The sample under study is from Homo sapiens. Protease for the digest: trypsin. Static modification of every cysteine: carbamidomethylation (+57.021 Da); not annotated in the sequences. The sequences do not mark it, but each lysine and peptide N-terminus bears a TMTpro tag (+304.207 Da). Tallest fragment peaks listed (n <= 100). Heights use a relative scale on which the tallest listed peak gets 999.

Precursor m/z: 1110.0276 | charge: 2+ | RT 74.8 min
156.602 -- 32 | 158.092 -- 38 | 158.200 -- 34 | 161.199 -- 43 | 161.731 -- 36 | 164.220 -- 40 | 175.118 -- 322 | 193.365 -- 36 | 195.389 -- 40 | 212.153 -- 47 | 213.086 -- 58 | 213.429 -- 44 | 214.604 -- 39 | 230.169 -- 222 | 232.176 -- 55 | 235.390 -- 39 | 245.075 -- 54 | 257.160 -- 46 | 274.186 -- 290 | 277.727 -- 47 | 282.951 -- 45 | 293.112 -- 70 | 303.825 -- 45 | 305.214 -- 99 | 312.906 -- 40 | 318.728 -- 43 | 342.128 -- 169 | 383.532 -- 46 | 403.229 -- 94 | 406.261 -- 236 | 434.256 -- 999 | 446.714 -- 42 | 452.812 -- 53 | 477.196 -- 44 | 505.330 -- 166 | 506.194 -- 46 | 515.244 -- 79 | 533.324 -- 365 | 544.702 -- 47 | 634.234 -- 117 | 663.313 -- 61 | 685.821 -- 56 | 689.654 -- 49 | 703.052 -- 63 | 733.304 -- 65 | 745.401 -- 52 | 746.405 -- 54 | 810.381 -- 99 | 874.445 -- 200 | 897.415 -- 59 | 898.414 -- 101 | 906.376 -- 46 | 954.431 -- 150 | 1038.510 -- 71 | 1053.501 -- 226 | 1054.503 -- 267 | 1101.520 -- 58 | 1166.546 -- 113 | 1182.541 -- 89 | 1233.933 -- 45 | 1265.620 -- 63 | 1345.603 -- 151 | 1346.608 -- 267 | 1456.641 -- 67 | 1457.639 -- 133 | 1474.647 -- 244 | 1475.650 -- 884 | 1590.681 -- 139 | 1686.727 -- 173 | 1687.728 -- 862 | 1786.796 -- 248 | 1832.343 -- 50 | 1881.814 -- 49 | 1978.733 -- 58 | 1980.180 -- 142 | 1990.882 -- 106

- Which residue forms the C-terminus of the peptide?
  R (arginine).

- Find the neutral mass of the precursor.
  2218.041 Da, the result of (m/z minus 1.00728) times 2.

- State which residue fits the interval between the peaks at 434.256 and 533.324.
  The residue mass of valine (V) is 99.068, which matches the gap of 99.068.

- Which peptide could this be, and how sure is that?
  EVPDEYEVGSFMEEVR
Conf.: 0.99

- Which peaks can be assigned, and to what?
  - y1-NH3, 158.092
- y1, 175.118
- int(PD), 213.086
- int(DE), 245.075
- y2-NH3, 257.160
- y2, 274.186
- int(EY), 293.112
- intact tag, 305.214
- int(PDE), 342.128
- y3, 403.229
- a1, 406.261
- b1, 434.256
- a2, 505.330
- y4-NH3, 515.244
- b2, 533.324
- int(PDEYE), 634.234
- y5, 663.313
- int(PDEYEV), 733.304
- b4, 745.401
- y6, 810.381
- b5, 874.445
- y7, 897.415
- y8, 954.431
- y9, 1053.501
- y9+i, 1054.503
- prec-NH3²⁺, 1101.520
- b7, 1166.546
- y10, 1182.541
- b8, 1265.620
- y11, 1345.603
- y12-H2O, 1456.641
- y12, 1474.647
- y14, 1686.727